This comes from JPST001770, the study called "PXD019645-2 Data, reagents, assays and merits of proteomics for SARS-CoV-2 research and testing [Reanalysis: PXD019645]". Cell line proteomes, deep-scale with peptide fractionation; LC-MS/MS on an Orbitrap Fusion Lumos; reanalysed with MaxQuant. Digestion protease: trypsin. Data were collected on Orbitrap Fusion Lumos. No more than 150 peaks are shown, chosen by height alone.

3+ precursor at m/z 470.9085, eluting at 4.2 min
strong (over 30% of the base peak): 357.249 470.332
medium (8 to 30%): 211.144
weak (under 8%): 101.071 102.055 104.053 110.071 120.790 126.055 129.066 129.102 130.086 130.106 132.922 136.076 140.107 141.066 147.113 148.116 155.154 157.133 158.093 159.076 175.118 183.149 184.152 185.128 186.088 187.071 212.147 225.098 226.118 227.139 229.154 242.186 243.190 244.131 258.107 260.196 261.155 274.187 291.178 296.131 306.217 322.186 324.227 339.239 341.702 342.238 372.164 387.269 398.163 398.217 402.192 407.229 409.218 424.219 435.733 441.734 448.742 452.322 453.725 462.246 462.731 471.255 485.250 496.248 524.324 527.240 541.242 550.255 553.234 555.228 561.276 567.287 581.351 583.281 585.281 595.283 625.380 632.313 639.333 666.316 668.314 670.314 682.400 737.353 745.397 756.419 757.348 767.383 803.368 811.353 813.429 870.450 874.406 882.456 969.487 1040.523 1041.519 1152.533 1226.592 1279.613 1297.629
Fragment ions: y1 +K (147.11), y2 +N (261.16), y3 +Y (424.22), y4 +H (561.28), y5 +A (632.31), y6 +L (745.40), y7 +H (882.46), y7^2 (441.73), y8 +S (969.49), y8^2 (485.25), y9 +A (1040.52), y10^2 +E (585.28), y11 +G (1226.59), y12 +A (1297.63), b2 +IA (185.13), b7 (666.32), y1-H2O (129.10), y1-NH3 (130.09), y2-NH3 (244.13), y10-NH3 (1152.53), y12-H2O (1279.61), a2 (157.13), int(AGE) (258.11), int(HLA) (322.19), int(AHY) (372.16), int(ASHL) (409.22), immonium E (102.06), immonium H (110.07), immonium Y (136.08), y1-H2O isotope (130.11), y1 isotope (148.12), y9 isotope (1041.52)
Likeliest peptide: IAGEASHLAHYNK (99%)
Molecular formula: C62H95N19O19
Calculated monoisotopic mass: 1409.7052 Da
Error: -1.1 ppm
Bond coverage: 12 of 12
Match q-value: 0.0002
Neutral mass: 1409.704 Da
Order not fixed by the main ion series: none